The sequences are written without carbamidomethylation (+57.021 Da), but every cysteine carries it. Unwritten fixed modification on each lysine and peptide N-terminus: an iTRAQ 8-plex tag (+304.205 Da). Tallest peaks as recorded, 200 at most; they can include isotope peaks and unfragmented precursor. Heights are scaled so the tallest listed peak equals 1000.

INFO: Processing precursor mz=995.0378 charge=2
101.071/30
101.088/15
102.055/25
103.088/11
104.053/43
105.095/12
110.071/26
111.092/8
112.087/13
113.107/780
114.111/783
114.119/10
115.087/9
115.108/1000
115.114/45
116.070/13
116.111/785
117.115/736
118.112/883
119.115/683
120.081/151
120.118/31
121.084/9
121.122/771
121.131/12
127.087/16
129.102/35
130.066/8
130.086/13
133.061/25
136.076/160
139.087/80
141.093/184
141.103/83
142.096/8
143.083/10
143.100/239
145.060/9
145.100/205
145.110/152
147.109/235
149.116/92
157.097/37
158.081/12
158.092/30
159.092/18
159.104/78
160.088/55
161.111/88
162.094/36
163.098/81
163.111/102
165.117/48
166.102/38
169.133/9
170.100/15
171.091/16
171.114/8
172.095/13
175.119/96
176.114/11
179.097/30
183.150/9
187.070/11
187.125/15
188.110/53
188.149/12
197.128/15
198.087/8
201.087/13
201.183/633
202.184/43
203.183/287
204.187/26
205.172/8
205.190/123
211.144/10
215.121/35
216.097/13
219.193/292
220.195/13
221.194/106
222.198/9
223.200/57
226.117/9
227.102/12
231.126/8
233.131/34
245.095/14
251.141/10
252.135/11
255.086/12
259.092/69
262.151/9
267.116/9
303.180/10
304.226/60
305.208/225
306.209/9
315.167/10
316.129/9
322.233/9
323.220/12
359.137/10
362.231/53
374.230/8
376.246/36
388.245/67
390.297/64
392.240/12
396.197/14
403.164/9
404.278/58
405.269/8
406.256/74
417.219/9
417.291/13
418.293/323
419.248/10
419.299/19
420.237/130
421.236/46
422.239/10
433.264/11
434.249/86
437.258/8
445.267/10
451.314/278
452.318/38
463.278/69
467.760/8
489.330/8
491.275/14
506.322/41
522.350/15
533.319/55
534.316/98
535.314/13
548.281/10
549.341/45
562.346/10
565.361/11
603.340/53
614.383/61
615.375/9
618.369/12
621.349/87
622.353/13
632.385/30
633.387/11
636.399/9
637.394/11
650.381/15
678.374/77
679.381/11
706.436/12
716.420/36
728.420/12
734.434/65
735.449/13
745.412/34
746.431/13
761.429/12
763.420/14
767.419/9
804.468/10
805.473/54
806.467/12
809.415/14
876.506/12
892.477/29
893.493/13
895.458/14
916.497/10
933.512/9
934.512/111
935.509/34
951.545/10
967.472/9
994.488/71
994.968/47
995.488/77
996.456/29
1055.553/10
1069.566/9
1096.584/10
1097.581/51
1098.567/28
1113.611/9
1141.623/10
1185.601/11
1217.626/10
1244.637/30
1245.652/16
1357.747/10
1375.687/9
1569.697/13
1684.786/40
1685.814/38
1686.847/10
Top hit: TGASIAEYFMYK
Est. probability: 99%
Mods: only the fixed ones
Formula: C78[13C]14H141N19[15N]2O25S
Monoisotopic mass: 1988.0539 Da
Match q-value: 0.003
Order not shown by the fragments: none
Fragment ions:
102.055 E immonium
104.053 M immonium
113.107 tag reporter
114.111 tag reporter
114.119 tag reporter
115.108 tag reporter
115.114 tag reporter
116.111 tag reporter
117.115 tag reporter
118.112 tag reporter
119.115 tag reporter
120.118 tag reporter
121.122 tag reporter
136.076 Y immonium
305.208 tag ion
306.209 tag ion 13C
406.256 b1
445.267 b2-H2O
451.314 y1
452.318 y1 13C
463.278 b2
506.322 a3
534.316 b3
535.314 b3 13C
603.340 b4-H2O
614.383 y2
621.349 b4
622.353 b4 13C
706.436 a5
716.420 b5-H2O
734.434 b5
745.412 y3
805.473 b6
892.477 y4
916.497 b7-H2O
934.512 b7
935.509 b7 13C
1055.553 y5
1097.581 b8
1244.637 b9
1245.652 b9 13C
1375.687 b10

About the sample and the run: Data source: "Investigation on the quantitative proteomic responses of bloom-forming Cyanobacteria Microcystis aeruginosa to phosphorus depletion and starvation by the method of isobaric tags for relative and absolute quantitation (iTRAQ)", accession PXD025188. Biological source: Microcystis aeruginosa. The sample: strain: FACHB-905; material: cells; medium: BG-11 with varied phosphorus; time: 7 days; mixed conditions: phosphorus 5.4 mg/L (2 replicates), 0.054 mg/L (3 replicates), 0 mg/L (3 replicates); fraction: SCX fraction 5. Enzyme: trypsin. Fragmentation was carried out by HCD, with Q Exactive HF as the instrument.